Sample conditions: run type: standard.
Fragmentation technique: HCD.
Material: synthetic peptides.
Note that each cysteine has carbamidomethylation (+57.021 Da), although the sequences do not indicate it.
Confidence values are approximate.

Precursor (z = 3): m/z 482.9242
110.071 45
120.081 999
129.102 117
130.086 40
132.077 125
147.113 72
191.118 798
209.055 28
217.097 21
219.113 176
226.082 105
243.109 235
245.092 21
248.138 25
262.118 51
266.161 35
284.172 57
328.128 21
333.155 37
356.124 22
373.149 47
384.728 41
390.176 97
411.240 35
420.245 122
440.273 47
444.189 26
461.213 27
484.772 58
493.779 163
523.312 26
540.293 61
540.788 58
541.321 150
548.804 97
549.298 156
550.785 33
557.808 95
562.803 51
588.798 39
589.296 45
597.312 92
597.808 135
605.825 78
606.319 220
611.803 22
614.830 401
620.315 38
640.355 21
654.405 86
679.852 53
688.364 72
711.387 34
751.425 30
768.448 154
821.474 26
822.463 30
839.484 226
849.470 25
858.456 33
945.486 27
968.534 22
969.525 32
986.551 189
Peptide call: AFNQFANLTRHK, very strong
Modified residues: none
Elemental formula: C65H99N21O17
Calculated mass: 1445.7528 Da
Intensity explained: 83%
Order taken from the database: none
Interpreted peaks:
- 120.08: immonium F
- 191.12: a2
- 614.83: y10^2+
- 243.11: NQ internal
- 839.48: y7
- 606.32: y10-NH3^2+
- 986.55: y8
- 219.11: b2
- 493.78: y8^2+
- 549.30: y9-NH3^2+
- 768.45: y6
- 541.32: y4
- 420.25: y7^2+
- 129.10: y1-H2O
- 390.18: FNQ internal
- 548.80: y9-H2O^2+
- 557.81: y9^2+
- 654.41: y5
- 605.83: y10-H2O^2+
- 147.11: y1
- 688.36: y11^2+
- 484.77: y8-H2O^2+
- 284.17: y2
- 679.85: y11-NH3^2+
- 262.12: FN internal
- 440.27: y3
- 110.07: immonium H
- 384.73: y6^2+
- 130.09: y1-NH3
- 333.16: b3
- 266.16: y2-H2O
- 411.24: y7-H2O^2+
- 969.53: y8-NH3
- 751.43: y6-NH3
- 822.46: y7-NH3
- 461.21: b4
- 444.19: b4-NH3
- 821.47: y7-H2O
- 523.31: y4-H2O
- 968.53: y8-H2O